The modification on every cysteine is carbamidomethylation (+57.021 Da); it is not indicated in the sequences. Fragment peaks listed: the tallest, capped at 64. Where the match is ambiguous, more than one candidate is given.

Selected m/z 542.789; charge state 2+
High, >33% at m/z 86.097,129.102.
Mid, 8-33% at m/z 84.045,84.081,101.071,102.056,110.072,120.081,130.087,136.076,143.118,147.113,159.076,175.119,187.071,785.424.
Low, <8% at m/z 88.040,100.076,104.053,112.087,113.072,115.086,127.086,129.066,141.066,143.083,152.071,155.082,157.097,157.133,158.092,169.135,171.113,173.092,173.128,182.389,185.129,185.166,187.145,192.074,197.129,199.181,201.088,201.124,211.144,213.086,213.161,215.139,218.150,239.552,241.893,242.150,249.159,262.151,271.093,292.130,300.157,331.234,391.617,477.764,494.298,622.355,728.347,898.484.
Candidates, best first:
1. GELYQYIAK (confidence 99%)
Modified residues: none; Theoretical neutral mass: 1083.5601 Da; Bonds covered: 7 of 8; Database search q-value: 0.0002; Observed mass: 1083.563 Da; Order not fixed by the main ion series: G1-E2
Peak assignments:
ion	m/z
Imm-E-H2O	84.045
Imm-K-NH3	84.081
Imm-L/I	86.097
Imm-Q	101.071
Imm-E	102.056
y(1)-H2O	129.102
y(1)-NH3	130.087
Imm-Y	136.076
y(1)	147.113
internal-IA-CO	157.133
a(2)	159.076
internal-IA	185.129
b(2)	187.071
y(2)-NH3	201.124
y(2)	218.150
internal-YQ	292.130
b(3)	300.157
y(3)	331.234
y(4)	494.298
y(5)	622.355
y(6)	785.424

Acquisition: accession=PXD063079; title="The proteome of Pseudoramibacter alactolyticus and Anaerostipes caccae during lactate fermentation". Species in the dataset: Anaerostipes caccae and Pseudoramibacter alactolyticus. Digestion of the proteins employed trypsin. The peptide ions were fragmented by HCD; the mass spectrometer was Q Exactive.